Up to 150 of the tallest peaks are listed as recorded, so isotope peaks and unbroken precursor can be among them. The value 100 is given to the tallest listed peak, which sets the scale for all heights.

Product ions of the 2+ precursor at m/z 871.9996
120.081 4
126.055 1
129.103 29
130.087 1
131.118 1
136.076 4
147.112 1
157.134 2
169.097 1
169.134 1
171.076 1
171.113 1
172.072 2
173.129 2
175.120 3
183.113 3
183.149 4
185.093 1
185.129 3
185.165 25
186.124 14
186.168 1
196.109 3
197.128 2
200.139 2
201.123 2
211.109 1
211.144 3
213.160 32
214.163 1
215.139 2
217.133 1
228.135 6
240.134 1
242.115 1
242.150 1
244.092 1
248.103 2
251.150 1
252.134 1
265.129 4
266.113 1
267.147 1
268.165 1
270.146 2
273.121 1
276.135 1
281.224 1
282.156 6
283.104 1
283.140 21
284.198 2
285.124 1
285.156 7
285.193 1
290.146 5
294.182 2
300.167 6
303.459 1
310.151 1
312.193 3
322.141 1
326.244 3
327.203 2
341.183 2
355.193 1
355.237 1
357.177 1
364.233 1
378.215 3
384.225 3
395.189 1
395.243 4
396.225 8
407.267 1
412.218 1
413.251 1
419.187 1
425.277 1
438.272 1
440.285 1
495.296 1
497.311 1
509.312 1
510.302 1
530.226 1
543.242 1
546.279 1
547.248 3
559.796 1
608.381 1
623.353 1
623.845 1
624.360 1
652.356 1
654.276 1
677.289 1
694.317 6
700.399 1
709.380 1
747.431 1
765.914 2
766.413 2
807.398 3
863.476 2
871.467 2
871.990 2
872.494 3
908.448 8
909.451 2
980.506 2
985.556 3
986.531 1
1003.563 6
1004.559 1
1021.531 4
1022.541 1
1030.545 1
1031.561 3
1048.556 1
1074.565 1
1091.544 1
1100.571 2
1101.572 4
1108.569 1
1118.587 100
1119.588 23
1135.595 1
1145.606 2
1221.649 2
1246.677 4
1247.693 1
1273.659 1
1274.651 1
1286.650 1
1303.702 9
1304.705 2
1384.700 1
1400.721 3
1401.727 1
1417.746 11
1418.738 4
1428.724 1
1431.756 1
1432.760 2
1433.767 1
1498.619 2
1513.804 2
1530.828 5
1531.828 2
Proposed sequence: LVINGKPITIFQERD
Estimated probability: 99%
Error: +6.9 ppm; Intensity explained: 66%; Cleavages seen: 12 of 14; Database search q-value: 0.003; Protein match: Glyceraldehyde-3-phosphate dehydrogenase (GAPDH, Q9N2D5); Species: Felis catus; Measured neutral mass: 1741.985 Da; Residues whose order the peaks leave open: L1-V2, R14-D15
Fragment ions: {"120.081": "imm. F", "172.072": "internal NG", "183.149": "internal PI-CO", "185.165": "a2", "186.124": "internal GK", "186.168": "a2 iso1", "197.128": "internal IT-H2O", "200.139": "internal IN-CO", "211.144": "internal PI", "213.160": "b2", "214.163": "b2 iso1", "215.139": "internal IT", "228.135": "internal IN", "273.121": "y2-NH3", "276.135": "internal FQ", "285.156": "internal ING", "290.146": "y2", "294.182": "internal PIT-H2O", "300.167": "internal NGK", "312.193": "internal PIT", "326.244": "b3", "327.203": "internal VIN", "384.225": "internal VING", "413.251": "internal INGK", "419.187": "y3", "425.277": "internal PITI", "440.285": "b4", "497.311": "b5", "530.226": "y4-NH3", "547.248": "y4", "559.796": "y9 2+", "608.381": "b6-NH3", "623.845": "y10 2+", "652.356": "y11 2+", "677.289": "y5-NH3", "694.317": "y5", "700.399": "internal PITIFQ", "709.380": "y12 2+", "765.914": "y13 2+", "766.413": "y13 2+ iso1", "807.398": "y6", "863.476": "p-NH3 2+", "871.990": "p 2+", "872.494": "p 2+ iso1", "908.448": "y7", "909.451": "y7 iso1", "1021.531": "y8", "1022.541": "y8 iso1", "1100.571": "y9-H2O", "1118.587": "y9", "1119.588": "y9 iso1", "1246.677": "y10", "1303.702": "y11", "1304.705": "y11 iso1", "1400.721": "y12-NH3", "1401.727": "y12-NH3 iso1", "1417.746": "y12", "1418.738": "y12 iso1", "1513.804": "y13-NH3", "1530.828": "y13", "1531.828": "y13 iso1"}

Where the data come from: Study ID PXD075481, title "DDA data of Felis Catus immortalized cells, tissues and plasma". Species sampled: Felis catus. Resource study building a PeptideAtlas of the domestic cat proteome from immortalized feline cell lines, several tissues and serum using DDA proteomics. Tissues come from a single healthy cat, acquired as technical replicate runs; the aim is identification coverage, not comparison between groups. Enzyme: trypsin. The spectra come from Q Exactive HF, and fragmentation was by HCD.